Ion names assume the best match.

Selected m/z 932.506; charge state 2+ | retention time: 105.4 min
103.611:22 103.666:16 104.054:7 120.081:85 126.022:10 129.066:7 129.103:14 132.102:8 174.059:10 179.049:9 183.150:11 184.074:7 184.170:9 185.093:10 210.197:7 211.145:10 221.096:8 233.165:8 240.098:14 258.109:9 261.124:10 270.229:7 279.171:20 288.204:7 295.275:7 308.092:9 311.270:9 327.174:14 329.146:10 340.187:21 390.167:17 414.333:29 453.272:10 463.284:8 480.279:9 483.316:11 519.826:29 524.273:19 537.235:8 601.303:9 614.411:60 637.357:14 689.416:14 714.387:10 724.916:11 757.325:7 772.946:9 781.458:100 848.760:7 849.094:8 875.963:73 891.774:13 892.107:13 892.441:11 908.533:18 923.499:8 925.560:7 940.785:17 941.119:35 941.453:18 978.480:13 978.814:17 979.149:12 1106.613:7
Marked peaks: 132.102 y1 +I | 288.204 y2 +R | 614.411 y5 +AVR | 925.560 y8 +PVD | 463.284 y8^2+ | 519.826 y9^2+ +L | 689.416 y12^2+ +PLE | 781.458 y14^2+ +PS | 174.059 b1 +[+42.0106]-M | 908.533 y8-17 | 772.946 y14-17^2+ | 923.499 prec-18^2+ | 340.187 internal PLE | 453.272 internal PLEL | 483.316 internal AVRR | 524.273 internal PSPLE | 637.357 internal PSPLEL | 104.054 imm M
Plausible peptides:
#1 [+42.0106]-MEPSPLELPVDAVRRI [0.99]
Theoretical neutral mass: 1862.9924 Da | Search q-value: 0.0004 | Source protein: Kynureninase (Kynu, Q9CXF0) | Location: 1-16 | Precursor neutral mass: 1862.997 Da | Stretches of unproven order: P3-S4, P5-E7, P9-D11, A12-R14

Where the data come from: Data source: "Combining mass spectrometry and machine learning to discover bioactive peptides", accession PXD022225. Sampled organism(s): Mus musculus. These are peptides measured without any protease digest. Precursor fragmentation: HCD.